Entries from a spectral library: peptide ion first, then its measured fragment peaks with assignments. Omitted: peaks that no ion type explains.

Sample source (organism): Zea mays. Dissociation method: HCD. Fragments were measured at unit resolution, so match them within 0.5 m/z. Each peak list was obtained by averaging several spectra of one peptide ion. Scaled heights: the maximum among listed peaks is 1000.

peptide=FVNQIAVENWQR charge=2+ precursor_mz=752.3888
175.12;134[y_1]  219.16;256[a_2]  361.23;113[b_3]
489.28;184[y_3 or b_4]  602.40;54[b_5]  603.41;212[y_4]
732.47;296[y_5]  733.46;124[y_5+i]  743.64;53[parent-H2O^2]
831.48;304[y_6]  832.50;131[y_6+i]  885.51;62[y_7-NH3]
902.52;1000[y_7]  903.53;422[y_7+i]  1015.61;372[y_8]
1016.59;188[y_8+i]  1126.68;57[y_9-NH3]  1143.71;115[y_9]
1144.66;63[y_9+i]  1257.73;135[y_10]
P(correct): 99%

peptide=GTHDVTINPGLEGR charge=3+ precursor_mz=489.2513
175.17;163[y_1]  215.21;87[y_2-NH3]  232.18;241[y_2]
268.20;73[a_3]  278.13;52[b_3-H2O]  314.84;466[y_6^2]
361.28;169[y_3]  393.24;52[b_4-H2O]  411.26;244[b_4]
412.35;57[b_4+i]  474.32;241[y_4]  475.32;61[y_4+i]
482.32;76[a_5]  492.36;50[b_5-H2O]  510.33;167[b_5]
511.34;69[b_5+i]  531.36;569[y_5]  532.37;174[y_5+i]
593.37;247[b_6-H2O]  594.35;97[b_6-H2O+i]  610.45;54[y_6-H2O]
611.37;329[b_6]  612.36;96[b_6+i]  628.44;1000[y_6]
629.41;304[y_6+i]  637.47;193[b_13-H2O^2]  724.45;97[b_7]
742.45;97[y_7]  838.51;70[b_8]
P(correct): 99%

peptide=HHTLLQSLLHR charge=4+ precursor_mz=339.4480
158.16;172[y_1-NH3]  175.13;1000[y_1]  275.14;968[b_2]
295.18;241[y_2-NH3]  312.22;648[y_2]  376.23;252[b_3]
408.31;84[y_3-NH3]  425.33;451[y_3]  426.33;146[y_3+i]
489.33;184[b_4]  538.45;174[y_4]  602.38;120[b_5]
625.47;376[y_5]  626.53;112[y_5+i]
P(correct): 99%